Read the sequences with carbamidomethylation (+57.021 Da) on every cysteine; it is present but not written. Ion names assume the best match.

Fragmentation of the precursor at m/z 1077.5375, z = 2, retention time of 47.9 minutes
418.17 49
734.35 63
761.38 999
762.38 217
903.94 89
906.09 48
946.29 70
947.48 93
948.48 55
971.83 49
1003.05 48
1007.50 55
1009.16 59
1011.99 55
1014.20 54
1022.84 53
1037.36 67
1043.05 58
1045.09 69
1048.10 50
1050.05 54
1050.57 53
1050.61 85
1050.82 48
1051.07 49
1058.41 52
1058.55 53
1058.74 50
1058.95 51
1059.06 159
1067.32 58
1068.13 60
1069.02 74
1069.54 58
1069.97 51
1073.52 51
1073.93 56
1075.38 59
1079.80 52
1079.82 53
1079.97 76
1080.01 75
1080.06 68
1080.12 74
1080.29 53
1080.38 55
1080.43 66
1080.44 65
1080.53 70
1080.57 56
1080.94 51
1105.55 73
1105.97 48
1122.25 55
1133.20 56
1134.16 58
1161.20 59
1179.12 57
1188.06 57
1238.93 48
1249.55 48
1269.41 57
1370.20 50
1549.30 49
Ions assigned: y(3) +NER at 418.17; y(6) +PFV at 761.38; y(8) +SV at 947.48; y(10) +GT at 1105.55; y(17)++ at 903.94; b(7) at 734.35; y(6) isotope at 762.38
Interpretation: FTVGITDDVTGTSVPFVNER
Probability correct: 0.90
Mods: none
Molecular formula: C95H148N24O33
Precursor mass error: -1.7 ppm
Protein match: Pyruvate dehydrogenase [NADP(+)], mitochondrial (PNO, Q94IN5)

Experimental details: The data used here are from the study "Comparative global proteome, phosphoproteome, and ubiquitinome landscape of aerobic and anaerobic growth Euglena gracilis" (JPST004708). In terms of species, the sample is from Euglena gracilis. Recorded for this sample: strain: NIES-48; material: cells; treatment: anaerobic (sealed, dark, no shaking, 2 days); medium: nitrogen-free modified Cramer-Myers medium pH 3.5; extract: K-epsilon-GG ubiquitin remnant peptide enrichment; method: timsTOF HT, 60 min gradient, DDA. Cleaved with trypsin. Fragment masses are of low resolution, good to about 0.5 m/z.